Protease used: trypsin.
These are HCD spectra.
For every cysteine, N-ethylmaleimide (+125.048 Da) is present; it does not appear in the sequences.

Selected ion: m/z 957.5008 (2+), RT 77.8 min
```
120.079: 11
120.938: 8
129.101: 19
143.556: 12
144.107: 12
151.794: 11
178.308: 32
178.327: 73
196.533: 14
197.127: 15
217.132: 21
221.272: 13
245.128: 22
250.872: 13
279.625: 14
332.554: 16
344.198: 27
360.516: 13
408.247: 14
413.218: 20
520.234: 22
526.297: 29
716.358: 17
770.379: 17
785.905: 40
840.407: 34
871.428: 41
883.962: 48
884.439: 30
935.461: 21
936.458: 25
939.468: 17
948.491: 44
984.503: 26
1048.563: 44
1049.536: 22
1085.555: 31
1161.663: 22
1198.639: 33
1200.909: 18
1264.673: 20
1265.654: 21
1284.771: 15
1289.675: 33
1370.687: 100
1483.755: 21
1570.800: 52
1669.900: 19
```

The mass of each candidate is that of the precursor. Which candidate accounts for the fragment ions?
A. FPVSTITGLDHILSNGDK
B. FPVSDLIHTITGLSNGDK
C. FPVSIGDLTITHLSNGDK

Candidate C. Match counts for b and y ions: 9 for A, 9 for B and 16 for C.

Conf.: high
Annotation: imm(F) 120.079 | y1-18 129.101 | internal-PV 197.127 | a2 217.132 | b2 245.128 | b3 344.198 | b4-18 413.218 | y5 520.234 | b5-18 526.297 | b7 716.358 | y7 770.379 | y15(2+) 785.905 | y8 871.428 | y17(2+) 883.962 | b17(2+) 884.439 | precursor-18(2+) 948.491 | y9 984.503 | y10 1085.555 | y11 1198.639 | y13 1370.687 | y14 1483.755 | y15 1570.800 | y16 1669.900